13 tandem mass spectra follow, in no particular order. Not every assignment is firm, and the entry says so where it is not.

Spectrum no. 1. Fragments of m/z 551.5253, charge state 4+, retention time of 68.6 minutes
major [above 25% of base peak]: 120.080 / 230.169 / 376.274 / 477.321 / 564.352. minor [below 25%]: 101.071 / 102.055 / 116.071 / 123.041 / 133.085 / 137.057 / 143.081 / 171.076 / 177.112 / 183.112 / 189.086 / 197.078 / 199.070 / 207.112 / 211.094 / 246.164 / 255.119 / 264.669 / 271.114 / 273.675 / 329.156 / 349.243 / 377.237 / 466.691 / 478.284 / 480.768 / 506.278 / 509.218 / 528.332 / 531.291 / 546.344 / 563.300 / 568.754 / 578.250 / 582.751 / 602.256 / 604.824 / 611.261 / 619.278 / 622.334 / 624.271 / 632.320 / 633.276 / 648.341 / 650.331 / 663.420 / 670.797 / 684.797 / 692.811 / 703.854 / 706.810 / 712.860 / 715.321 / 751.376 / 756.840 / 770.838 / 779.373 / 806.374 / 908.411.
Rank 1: unassigned

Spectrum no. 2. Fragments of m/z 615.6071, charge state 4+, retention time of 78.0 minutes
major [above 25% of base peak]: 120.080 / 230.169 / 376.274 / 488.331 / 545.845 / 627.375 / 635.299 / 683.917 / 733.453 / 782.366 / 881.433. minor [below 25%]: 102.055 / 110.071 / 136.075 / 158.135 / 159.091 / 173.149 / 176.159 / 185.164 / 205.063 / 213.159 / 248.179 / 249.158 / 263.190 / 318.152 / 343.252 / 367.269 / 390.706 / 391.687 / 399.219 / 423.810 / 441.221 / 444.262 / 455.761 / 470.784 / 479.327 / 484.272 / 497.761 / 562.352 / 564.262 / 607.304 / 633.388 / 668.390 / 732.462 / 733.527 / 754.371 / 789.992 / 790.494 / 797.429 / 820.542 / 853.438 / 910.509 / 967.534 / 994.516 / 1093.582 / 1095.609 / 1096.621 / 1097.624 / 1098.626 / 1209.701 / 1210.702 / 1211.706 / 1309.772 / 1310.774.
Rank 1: (tmt)-GM(diox)GGAFVLVLYDEIK(tmt)K(tmt)
Probability: 85%
Peak identities:
Imm-E: 102.055
Imm-F: 120.080
Imm-Y: 136.075
internal VL-CO: 185.164
internal VL: 213.159
whole tag: 230.169
y2^2: 367.269
y1: 376.274
y3^2: 423.810
y4-H2O^2: 479.327
y4^2: 488.331
y5^2: 545.845
b4: 564.262
a5: 607.304
y6^2: 627.375
b5: 635.299
y7^2: 683.917
y8^2: 733.453
y2: 733.527
a6: 754.371
b6: 782.366
y9^2: 789.992
y9^2+i: 790.494
a7: 853.438
b7: 881.433
b8: 994.516
b9: 1093.582

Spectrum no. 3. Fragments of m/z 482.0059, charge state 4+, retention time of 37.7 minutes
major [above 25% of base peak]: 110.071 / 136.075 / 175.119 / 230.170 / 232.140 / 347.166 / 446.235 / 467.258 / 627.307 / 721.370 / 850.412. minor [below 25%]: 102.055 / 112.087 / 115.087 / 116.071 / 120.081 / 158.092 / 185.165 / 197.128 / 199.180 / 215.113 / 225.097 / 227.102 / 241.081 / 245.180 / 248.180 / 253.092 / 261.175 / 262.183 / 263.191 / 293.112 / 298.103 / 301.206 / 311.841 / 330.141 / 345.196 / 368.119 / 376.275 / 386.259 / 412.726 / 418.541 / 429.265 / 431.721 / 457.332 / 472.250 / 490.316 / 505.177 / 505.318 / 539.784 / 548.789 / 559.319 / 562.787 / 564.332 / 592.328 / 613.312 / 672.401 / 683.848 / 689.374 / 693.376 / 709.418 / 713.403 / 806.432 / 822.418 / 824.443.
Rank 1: VK(tmt)HDDHYELIVDGR
Probability: 99%
Peak identities:
Imm-E: 102.055
Imm-H: 110.071
Imm-R-NH3: 112.087
Imm-Y: 136.075
y1-NH3: 158.092
y1: 175.119
y2-NH3: 215.113
internal HD-CO: 225.097
whole tag: 230.170
y2: 232.140
internal HD: 253.092
internal YE: 293.112
y3-NH3: 330.141
y3: 347.166
internal HDD: 368.119
b5^2: 412.726
b8^3: 418.541
y4: 446.235
b2: 457.332
b6-H2O^2: 472.250
internal HDDH: 505.177
y5: 559.319
b7^2: 562.787
b8^2: 627.307
y6: 672.401
b9^2: 683.848
b4: 709.418
b5-H2O: 806.432
b5: 824.443

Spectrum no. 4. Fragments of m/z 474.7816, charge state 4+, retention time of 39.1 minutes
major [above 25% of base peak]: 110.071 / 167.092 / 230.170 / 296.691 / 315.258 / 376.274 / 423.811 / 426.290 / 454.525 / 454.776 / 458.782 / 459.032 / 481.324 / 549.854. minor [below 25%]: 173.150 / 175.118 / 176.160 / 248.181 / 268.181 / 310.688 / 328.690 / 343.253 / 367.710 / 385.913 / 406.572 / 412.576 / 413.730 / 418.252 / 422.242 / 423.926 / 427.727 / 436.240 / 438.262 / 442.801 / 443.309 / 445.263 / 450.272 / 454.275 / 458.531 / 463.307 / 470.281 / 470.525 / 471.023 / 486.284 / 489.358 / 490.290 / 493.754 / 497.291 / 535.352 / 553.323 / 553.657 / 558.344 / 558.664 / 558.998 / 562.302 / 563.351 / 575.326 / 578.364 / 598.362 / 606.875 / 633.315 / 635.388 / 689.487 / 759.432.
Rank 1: no confident match

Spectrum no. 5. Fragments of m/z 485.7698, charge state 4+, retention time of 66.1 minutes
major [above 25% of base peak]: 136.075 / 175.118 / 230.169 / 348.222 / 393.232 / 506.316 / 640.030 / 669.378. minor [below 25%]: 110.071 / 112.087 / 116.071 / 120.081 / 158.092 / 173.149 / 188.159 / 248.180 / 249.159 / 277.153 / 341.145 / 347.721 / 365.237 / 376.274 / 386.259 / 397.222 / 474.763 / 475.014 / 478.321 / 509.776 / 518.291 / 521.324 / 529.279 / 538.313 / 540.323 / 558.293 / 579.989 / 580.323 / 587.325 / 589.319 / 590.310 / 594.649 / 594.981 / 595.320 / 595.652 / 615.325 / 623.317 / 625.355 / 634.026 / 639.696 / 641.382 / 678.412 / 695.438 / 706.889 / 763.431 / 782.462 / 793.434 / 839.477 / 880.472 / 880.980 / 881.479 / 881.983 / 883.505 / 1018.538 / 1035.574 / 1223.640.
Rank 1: (tmt)-YLYLTPQDYK(tmt)R with a sodium ion in place of a proton (+21.982 Da) (unlocalised)
Probability: 90%
Peak identities:
Imm-R-NH3: 112.087
Imm-Y: 136.075
y1-NH3: 158.092
y1: 175.118
whole tag: 230.169
y3^2: 348.222
a1: 365.237
b1: 393.232
a2: 478.321
b2: 506.316
y6^2: 529.279
a3: 641.382
b3: 669.378
y3-NH3: 678.412
y3: 695.438
b4: 782.462
b5: 883.505

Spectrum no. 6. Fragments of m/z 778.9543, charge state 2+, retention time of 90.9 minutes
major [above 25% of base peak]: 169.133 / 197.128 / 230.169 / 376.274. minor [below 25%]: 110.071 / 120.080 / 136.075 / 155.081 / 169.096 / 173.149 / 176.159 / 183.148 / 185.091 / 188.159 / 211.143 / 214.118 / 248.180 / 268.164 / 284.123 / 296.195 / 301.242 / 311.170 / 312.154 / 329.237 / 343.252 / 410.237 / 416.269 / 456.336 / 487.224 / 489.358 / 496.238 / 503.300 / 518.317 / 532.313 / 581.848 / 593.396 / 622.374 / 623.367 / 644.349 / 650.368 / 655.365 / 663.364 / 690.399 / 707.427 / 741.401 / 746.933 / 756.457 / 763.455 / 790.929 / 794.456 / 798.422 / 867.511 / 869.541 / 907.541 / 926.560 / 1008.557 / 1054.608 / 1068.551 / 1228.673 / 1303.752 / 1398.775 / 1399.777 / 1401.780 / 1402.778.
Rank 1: (tmt)-VSSFLSW(diox)IK(tmt)
Probability: 90%
Peak identities:
Imm-F: 120.080
whole tag: 230.169
a1: 301.242
b1: 329.237
y1: 376.274
b2: 416.269
y2: 489.358
b3: 503.300
a4: 622.374
b4: 650.368
y3-NH3: 690.399
y3: 707.427
b5: 763.455
y4: 794.456
y5: 907.541
y6: 1054.608
b7: 1068.551
y8: 1228.673

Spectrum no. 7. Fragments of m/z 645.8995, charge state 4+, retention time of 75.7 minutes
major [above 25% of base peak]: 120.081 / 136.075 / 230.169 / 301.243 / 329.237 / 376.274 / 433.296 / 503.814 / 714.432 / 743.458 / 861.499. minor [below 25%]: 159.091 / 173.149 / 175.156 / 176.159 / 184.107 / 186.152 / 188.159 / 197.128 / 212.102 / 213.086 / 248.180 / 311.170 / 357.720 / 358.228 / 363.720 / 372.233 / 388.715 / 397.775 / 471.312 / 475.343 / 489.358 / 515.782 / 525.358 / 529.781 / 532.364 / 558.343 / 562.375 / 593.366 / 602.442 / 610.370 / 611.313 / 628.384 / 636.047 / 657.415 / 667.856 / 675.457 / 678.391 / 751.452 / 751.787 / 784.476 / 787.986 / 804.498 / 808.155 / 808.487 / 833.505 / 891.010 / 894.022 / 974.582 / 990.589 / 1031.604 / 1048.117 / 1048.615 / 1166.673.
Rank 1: no confident match

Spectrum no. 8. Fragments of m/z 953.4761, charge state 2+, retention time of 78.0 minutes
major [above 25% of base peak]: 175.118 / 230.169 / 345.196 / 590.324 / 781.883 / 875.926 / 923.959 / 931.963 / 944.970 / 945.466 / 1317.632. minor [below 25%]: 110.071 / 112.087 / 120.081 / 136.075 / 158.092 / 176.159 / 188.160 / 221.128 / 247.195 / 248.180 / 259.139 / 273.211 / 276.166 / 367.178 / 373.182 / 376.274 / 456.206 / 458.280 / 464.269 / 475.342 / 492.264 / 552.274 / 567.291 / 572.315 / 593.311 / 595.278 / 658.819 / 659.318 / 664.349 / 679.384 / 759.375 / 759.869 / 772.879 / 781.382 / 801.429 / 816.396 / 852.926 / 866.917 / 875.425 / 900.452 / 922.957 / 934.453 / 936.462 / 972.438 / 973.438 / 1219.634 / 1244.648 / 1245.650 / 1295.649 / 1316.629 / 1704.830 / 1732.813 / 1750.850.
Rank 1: (tmt)-DFTATFGPLDSLNTR + a sodium ion in place of a proton (+21.982 Da) (site open)
Probability: 90%
Peak identities:
Imm-R-NH3: 112.087
Imm-F: 120.081
y1-NH3: 158.092
y1: 175.118
whole tag: 230.169
y2-NH3: 259.139
y2: 276.166
b1: 345.196
y3-NH3: 373.182
a2: 464.269
b2: 492.264
y5-H2O: 572.315
y5: 590.324
b3: 593.311
b4: 664.349
y14^2: 781.382
precursor-NH3^2: 944.970
precursor-NH3^2+i: 945.466
b10: 1316.629

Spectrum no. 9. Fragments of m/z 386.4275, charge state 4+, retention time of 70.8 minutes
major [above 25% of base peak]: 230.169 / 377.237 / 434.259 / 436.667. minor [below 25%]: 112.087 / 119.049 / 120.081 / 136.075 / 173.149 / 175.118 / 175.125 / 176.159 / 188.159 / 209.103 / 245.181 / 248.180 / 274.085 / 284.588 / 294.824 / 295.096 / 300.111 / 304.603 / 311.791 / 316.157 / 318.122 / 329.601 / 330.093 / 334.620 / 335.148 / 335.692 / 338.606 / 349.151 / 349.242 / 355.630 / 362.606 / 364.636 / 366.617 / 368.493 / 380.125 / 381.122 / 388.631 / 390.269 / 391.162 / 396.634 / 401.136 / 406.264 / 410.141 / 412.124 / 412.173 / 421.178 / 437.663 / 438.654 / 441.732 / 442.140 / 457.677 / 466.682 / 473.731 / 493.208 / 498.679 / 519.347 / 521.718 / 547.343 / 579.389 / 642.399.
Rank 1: (tmt)-FGLIM(ox)EAYC(cam)R, carrying a calcium ion in place of two protons (+37.947 Da) at an undetermined site
Probability: 90%
Peak identities:
Imm-R-NH3: 112.087
Imm-F: 120.081
Imm-Y: 136.075
y1: 175.118
whole tag: 230.169
y2-NH3: 318.122
y2: 335.148
a1: 349.242
b1: 377.237
a2: 406.264
y6-CH4SO^2: 410.141
b2: 434.259
y6^2: 442.140
y7-CH4SO^2: 466.682
y7^2: 498.679
a3: 519.347
b3: 547.343

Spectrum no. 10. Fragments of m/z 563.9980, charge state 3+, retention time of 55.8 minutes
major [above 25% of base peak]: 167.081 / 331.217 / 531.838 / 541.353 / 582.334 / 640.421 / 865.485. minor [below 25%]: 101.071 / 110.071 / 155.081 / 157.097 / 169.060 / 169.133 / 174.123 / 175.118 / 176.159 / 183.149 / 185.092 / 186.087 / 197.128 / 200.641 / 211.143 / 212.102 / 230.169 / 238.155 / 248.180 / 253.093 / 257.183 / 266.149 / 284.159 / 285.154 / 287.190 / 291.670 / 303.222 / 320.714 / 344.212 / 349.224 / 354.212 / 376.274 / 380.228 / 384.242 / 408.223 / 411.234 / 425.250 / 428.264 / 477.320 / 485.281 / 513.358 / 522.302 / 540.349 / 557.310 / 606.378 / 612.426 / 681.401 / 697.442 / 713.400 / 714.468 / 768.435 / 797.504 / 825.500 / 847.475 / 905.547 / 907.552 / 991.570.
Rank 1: (tmt)-TPIVGQPSVPGGPVR
Probability: 75%
Peak identities:
Imm-Q: 101.071
internal PG: 155.081
internal VG: 157.097
internal PS-H2O: 167.081
internal VP-CO: 169.133
y1: 175.118
internal PI-CO: 183.149
internal PS: 185.092
internal GQ: 186.087
internal VP: 197.128
internal PI: 211.143
internal PGG: 212.102
whole tag: 230.169
internal PSV-H2O: 266.149
internal PSV: 284.159
internal VGQ: 285.154
y6^2: 291.670
a1: 303.222
b1: 331.217
y3-NH3: 354.212
internal PGGPV: 408.223
y4-NH3: 411.234
y5: 485.281
a3: 513.358
b3: 541.353
y6: 582.334
a4: 612.426
b4: 640.421
y7: 681.401
b5: 697.442
y8: 768.435
a6: 797.504
b6: 825.500
y9-H2O: 847.475
y9: 865.485
b8-H2O: 991.570

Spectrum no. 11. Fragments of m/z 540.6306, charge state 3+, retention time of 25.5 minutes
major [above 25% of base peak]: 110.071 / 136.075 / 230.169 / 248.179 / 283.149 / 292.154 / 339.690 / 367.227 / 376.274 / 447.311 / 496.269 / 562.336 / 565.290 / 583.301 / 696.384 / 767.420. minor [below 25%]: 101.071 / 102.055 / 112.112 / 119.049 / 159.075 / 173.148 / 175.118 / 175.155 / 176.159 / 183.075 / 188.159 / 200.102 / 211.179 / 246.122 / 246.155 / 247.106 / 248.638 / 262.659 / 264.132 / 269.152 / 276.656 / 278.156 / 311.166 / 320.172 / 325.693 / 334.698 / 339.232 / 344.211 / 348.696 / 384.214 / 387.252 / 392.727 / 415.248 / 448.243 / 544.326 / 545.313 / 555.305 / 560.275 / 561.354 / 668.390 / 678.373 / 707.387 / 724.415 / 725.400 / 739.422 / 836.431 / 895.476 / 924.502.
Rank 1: (tmt)-HESLAQYN(deam)AK(tmt)
Probability: 98%
Peak identities:
Imm-Q: 101.071
Imm-E: 102.055
Imm-H: 110.071
Imm-Y: 136.075
internal AQ: 200.102
whole tag: 230.169
b2^2: 248.638
b3-H2O^2: 283.149
b3^2: 292.154
a1: 339.232
b4-H2O^2: 339.690
b4^2: 348.696
b1: 367.227
y1: 376.274
b5^2: 384.214
y2: 447.311
b6^2: 448.243
b2: 496.269
y3-H2O: 544.326
y3-NH3: 545.313
a3: 555.305
y3: 562.336
b3-H2O: 565.290
b3: 583.301
a4: 668.390
b4-H2O: 678.373
b4: 696.384
y4-H2O: 707.387
y4: 725.400
a5: 739.422
b5: 767.420
y5-NH3: 836.431
b6: 895.476
y6: 924.502

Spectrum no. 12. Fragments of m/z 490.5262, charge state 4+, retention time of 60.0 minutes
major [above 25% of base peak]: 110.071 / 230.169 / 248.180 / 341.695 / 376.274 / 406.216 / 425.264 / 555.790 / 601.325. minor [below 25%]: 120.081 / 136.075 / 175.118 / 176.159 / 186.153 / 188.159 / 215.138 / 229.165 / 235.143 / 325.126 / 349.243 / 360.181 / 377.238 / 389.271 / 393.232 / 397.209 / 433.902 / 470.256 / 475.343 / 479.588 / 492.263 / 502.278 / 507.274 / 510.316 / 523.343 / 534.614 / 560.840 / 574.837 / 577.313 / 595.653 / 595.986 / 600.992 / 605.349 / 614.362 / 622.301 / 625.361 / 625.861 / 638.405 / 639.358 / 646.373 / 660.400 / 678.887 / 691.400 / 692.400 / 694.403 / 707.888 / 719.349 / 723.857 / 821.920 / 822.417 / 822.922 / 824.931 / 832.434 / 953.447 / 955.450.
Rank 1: (tmt)-FK(tmt)DLGEEHFK(tmt) + a sodium ion in place of a proton (+21.982 Da) (site open)
Probability: 90%
Peak identities:
Imm-H: 110.071
Imm-F: 120.081
whole tag: 230.169
a1: 349.243
y1: 376.274
b1: 377.238
y4-H2O^2: 397.209
y4^2: 406.216
b3^2: 425.264
b8^3: 479.588
b5^2: 510.316
y2: 523.343
y7^2: 555.790
b6^2: 574.837
y3: 660.400

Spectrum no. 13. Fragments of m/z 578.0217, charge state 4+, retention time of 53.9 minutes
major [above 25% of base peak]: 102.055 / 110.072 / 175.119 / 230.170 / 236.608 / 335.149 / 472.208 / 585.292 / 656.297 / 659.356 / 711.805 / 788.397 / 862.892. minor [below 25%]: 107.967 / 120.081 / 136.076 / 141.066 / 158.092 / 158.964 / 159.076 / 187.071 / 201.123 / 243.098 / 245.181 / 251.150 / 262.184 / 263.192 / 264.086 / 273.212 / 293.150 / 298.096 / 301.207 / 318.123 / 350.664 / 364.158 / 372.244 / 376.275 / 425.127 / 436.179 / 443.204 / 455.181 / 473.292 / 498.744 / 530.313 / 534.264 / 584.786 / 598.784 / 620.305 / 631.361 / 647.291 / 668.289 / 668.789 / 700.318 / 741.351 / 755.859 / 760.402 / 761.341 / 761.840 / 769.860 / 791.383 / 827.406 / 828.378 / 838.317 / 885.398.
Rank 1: (tmt)-AATGEEVSAEDLGGADLHC(cam)R with a sodium ion in place of a proton (+21.982 Da); the site is not settled
Probability: 90%
Peak identities:
Imm-E: 102.055
Imm-H: 110.072
internal TG-H2O: 141.066
y1-NH3: 158.092
internal TG: 159.076
y1: 175.119
internal GE: 187.071
whole tag: 230.170
y3^2: 236.608
internal LH: 251.150
a1: 273.212
y4^2: 293.150
internal HC(cam): 298.096
b1: 301.207
y2-NH3: 318.123
y2: 335.149
y5^2: 350.664
b2: 372.244
internal SAED(na): 425.127
y8^2: 443.204
y3-NH3: 455.181
y3: 472.208
b3: 473.292
b4: 530.313
y4: 585.292
a5: 631.361
b5: 659.356
y12^2: 668.289
y12^2+i: 668.789
y5: 700.318
y13^2: 711.805
a6: 760.402
y14^2: 761.341
y14^2+i: 761.840
b6: 788.397
y7: 828.378
y8: 885.398

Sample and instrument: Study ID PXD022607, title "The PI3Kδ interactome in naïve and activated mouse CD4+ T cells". Organism: Mus musculus. The peptides come from proteins digested with trypsin. Data were collected with HCD fragmentation on Q Exactive Plus.